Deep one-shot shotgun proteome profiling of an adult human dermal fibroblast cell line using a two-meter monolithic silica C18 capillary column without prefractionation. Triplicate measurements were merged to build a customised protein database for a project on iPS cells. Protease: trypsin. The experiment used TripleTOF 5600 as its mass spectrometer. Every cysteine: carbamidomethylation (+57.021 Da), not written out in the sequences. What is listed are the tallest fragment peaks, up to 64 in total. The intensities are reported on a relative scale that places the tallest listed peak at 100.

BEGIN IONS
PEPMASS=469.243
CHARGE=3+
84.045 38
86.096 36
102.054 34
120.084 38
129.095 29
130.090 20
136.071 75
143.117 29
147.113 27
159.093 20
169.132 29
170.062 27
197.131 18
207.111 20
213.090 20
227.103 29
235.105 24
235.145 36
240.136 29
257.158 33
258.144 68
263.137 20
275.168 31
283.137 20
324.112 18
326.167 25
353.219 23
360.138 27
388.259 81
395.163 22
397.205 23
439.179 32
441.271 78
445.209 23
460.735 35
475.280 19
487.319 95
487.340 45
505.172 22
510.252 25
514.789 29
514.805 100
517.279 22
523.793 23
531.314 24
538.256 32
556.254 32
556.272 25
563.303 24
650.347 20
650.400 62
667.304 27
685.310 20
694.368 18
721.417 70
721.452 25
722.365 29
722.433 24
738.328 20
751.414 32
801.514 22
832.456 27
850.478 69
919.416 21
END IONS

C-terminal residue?
Lysine [K].

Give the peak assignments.
147.113 (y1) | 275.168 (y2) | 388.259 (y3) | 487.319 (y4) | 721.417 (y6) | 850.478 (y7) | 475.280 (y8++) | 523.793 (y9++) | 360.138 (b3) | 556.254 (b5) | 685.310 (b6) | 919.416 (b8) | 257.158 (y2-H2O) | 258.144 (y2-NH3) | 832.456 (y7-H2O) | 514.789 (y9-H2O++) | 213.090 (b2-H2O) | 439.179 (b4-H2O) | 538.256 (b5-H2O) | 667.304 (b6-H2O) | 738.328 (b7-H2O) | 102.054 (a1) | 397.205 (internal PVEA) | 84.045 (Imm-E-H2O) | 86.096 (Imm-L/I)

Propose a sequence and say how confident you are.
ETEPVEAYVIQK
Posterior probability: 99%

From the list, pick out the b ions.
b3, b5, b6 and b8.

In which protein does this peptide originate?
Microtubule-associated protein 1B (MAP1B, P46821), residues 869 to 880.

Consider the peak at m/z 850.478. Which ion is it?
m/z 850.478 is assigned as y7, that is, the last 7 residues (EAYVIQK), charge 1+.

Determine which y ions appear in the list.
y1, y2, y3, y4, y6, y7, y8 and y9.